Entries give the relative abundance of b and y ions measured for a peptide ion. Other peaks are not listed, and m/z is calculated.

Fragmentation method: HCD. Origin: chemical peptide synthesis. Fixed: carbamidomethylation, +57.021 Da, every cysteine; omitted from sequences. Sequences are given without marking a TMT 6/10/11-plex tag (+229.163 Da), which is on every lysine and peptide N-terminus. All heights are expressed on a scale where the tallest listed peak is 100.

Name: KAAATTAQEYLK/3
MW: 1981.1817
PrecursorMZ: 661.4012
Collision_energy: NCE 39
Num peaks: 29
294.218 10 b1^2+
329.736 19 b2^2+
365.255 45 b3^2+
376.276 100 y1
400.773 49 b4^2+
451.297 69 b5^2+
489.360 69 y2
501.821 78 b6^2+
537.340 46 b7^2+
587.428 8 b1
601.369 53 b8^2+
652.423 58 y3
658.465 7 b2
665.890 42 b9^2+
729.502 10 b3
747.422 5 b10^2+
781.466 32 y4
800.539 13 b4
803.964 2 b11^2+
901.587 10 b5
909.524 15 y5
980.561 9 y6
1002.635 6 b6
1073.672 7 b7
1081.609 4 y7
1182.657 2 y8
1201.730 2 b8
1253.694 1 y9
1330.773 2 b9

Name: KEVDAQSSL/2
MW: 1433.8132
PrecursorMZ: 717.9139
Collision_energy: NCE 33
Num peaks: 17
132.102 2 y1
219.134 8 y2
306.166 4 y3
434.225 2 y4
465.787 100 b4^2+
501.305 18 b5^2+
505.262 1 y5
565.335 83 b6^2+
587.428 3 b1
608.851 64 b7^2+
652.367 41 b8^2+
716.471 2 b2
815.539 2 b3
930.566 5 b4
1001.603 4 b5
1129.662 5 b6
1216.694 1 b7

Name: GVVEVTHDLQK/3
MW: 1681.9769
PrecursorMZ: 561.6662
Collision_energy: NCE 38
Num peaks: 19
287.192 4 b1
376.276 65 y1
386.260 19 b2
435.256 36 y5^2+
476.277 11 b7^2+
485.328 24 b3
485.780 8 y6^2+
504.334 65 y2
533.790 98 b8^2+
535.314 5 y7^2+
590.332 10 b9^2+
614.371 100 b4
617.418 75 y3
654.361 6 b10^2+
713.440 55 b5
732.445 94 y4
814.487 71 b6
869.504 17 y5
970.552 10 y6

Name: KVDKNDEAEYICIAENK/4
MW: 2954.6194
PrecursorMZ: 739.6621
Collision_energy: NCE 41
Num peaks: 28
294.218 2 b1^2+
376.276 25 y1
401.265 11 b3^2+
424.946 1 b5^3+
463.289 35 b6^3+
490.319 42 y2
506.303 19 b7^3+
529.982 19 b8^3+
572.996 75 b9^3+
579.894 3 b4^2+
587.428 5 b1
619.361 37 y3
627.350 33 b10^3+
636.916 3 b5^2+
665.045 3 b11^3+
686.497 2 b2
690.398 57 y4
694.429 44 b6^2+
758.951 27 b7^2+
794.469 25 b8^2+
801.523 14 b3
803.482 15 y5
858.990 100 b9^2+
940.522 39 b10^2+
963.513 11 y6
997.064 8 b11^2+
1076.597 2 y7
1077.079 1 b12^2+

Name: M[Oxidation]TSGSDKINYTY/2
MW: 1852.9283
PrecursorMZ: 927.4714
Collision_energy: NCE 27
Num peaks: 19
283.129 4 y2
377.206 18 b1
478.253 8 b2
565.285 6 b3
591.315 16 b7^2+
645.332 3 y9^2+
647.857 44 b8^2+
704.879 59 b9^2+
786.411 89 b10^2+
824.366 55 b6
836.934 100 b11^2+
1030.577 100 y6
1145.604 8 y7
1181.624 4 b7
1232.636 6 y8
1289.657 19 y9
1294.708 4 b8
1376.690 50 y10
1477.737 37 y11